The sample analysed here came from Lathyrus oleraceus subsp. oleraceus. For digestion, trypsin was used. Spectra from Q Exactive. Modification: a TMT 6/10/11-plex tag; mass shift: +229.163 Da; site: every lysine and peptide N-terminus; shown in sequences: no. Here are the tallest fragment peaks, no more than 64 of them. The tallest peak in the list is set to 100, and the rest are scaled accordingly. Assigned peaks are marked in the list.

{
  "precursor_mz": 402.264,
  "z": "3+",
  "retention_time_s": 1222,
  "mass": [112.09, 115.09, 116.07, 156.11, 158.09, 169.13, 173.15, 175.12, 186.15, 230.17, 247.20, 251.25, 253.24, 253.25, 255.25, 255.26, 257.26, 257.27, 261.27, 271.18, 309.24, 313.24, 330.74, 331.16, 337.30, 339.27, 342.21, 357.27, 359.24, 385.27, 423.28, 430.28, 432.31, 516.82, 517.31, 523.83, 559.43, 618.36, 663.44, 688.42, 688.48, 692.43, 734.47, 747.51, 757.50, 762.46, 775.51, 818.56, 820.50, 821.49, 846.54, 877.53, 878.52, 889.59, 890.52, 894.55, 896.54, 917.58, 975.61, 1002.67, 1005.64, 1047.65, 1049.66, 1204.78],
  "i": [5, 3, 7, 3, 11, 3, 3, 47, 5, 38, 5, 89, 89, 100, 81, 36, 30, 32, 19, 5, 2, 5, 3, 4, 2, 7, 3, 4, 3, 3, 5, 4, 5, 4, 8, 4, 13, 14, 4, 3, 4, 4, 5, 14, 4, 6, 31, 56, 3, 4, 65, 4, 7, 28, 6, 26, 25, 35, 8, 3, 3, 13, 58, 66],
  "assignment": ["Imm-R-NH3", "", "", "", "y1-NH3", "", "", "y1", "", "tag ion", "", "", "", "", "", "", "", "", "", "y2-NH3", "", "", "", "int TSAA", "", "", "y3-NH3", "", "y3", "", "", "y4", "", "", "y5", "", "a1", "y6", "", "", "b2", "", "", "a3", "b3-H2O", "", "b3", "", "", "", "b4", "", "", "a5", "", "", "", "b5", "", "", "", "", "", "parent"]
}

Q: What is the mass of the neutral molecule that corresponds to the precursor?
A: A neutral mass of 1203.770 Da follows from (m/z − 1.00728) × 3.

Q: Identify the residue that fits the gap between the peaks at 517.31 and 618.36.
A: The interval measures 101.05 and matches threonine (T), residue mass 101.05.

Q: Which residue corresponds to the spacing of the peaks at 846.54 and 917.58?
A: gap=71.04; residue=alanine (A); residue mass=71.04

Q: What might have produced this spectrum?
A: KTSAAIR (high)

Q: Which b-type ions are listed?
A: b2, b3, b4 and b5.

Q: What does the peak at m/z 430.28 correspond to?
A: m/z 430.28 represents y4, namely the last 4 residues (AAIR), charge 1+.

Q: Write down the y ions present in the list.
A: y1, y3, y4, y5 and y6.

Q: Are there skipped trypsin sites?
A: missed=1; after K1.